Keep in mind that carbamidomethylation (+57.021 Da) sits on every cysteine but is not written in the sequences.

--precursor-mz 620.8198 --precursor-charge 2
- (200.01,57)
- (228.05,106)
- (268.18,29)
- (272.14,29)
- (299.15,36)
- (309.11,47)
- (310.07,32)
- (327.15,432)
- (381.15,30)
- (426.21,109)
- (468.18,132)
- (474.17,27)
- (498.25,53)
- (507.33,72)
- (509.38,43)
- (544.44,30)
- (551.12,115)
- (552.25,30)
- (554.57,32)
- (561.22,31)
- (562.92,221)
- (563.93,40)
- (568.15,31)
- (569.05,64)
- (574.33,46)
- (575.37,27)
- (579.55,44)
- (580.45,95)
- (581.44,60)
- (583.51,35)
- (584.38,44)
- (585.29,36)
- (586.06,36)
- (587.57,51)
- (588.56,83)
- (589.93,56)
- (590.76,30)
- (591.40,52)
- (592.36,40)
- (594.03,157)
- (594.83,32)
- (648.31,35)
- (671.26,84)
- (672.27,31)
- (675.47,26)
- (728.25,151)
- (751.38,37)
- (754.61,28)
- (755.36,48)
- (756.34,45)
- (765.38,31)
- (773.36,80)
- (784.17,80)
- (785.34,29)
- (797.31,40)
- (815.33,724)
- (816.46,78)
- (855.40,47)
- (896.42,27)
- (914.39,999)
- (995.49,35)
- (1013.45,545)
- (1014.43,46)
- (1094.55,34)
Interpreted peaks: y3 = 381.15, y4 = 468.18, y6 = 728.25, y7 = 815.33, y8 = 914.39, y9 = 1013.45, b2 = 228.05, b3 = 327.15, b4 = 426.21, b7 = 773.36, b10 = 1094.55, y7-H2O = 797.31, y8-H2O = 896.42, y9-H2O = 995.49, b3-H2O = 309.11, b7-H2O = 755.36, a2 = 200.01, a3 = 299.15, y7 iso1 = 816.46, y9 iso1 = 1014.43
Best hit: NLVVSLM[+15.9949]SSM[+15.9949]K [confident, 98%]
PTMs: oxidation on M7 and oxidation on M10; Formula: C51H93N13O18S2; Monoisotopic mass: 1239.6203 Da; Error: +3.8 ppm; Measured neutral mass: 1239.625 Da

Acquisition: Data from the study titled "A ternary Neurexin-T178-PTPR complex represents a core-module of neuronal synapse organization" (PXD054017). The study covers Mus musculus and Rattus norvegicus. The sample: material: brain membrane fraction; treatment: affinity purification with anti-CAC1E; method: Orbitrap Elite, CID top10. Digestion: trypsin. Fragmented using CID. MS2 resolution: low (0.5 m/z tolerance).